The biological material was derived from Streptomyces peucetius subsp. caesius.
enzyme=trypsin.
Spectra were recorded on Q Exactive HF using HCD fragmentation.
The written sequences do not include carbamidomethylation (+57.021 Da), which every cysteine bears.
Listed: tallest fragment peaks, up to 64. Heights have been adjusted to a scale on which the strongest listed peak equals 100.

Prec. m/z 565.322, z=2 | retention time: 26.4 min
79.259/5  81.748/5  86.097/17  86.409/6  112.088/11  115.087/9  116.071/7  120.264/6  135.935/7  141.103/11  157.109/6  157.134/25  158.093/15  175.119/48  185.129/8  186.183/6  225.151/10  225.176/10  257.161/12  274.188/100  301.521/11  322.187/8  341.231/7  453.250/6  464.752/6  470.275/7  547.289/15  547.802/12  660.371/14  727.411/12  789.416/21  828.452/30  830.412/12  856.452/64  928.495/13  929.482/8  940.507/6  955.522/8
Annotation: 175.119 (y1+ +R); 274.188 (y2+ +V); 547.289 (y5+ +GSE); 660.371 (y6+ +L); 789.416 (y7+ +E); 185.129 (b2+ +AL); 341.231 (b3+ +R); 470.275 (b4+ +E); 727.411 (b7+ +LGS); 856.452 (b8+ +E); 955.522 (b9+ +V); 157.109 (y1-H2O+); 158.093 (y1-NH3+); 257.161 (y2-NH3+); 928.495 (y8-NH3+); 464.752 (y8-NH3++); 453.250 (b4-NH3+); 157.134 (a2+); 86.097 (immonium L/I); 112.088 (immonium R-NH3)
Candidate: ALRELGSEVR [99%]
PTMs: none; Theoretical neutral mass: 1128.6251 Da; Matched intensity: 71%; Backbone bonds with an ion: 7 of 9; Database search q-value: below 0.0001; Neutral mass: 1128.629 Da; Order not shown by the fragments: A1-L2, G6-S7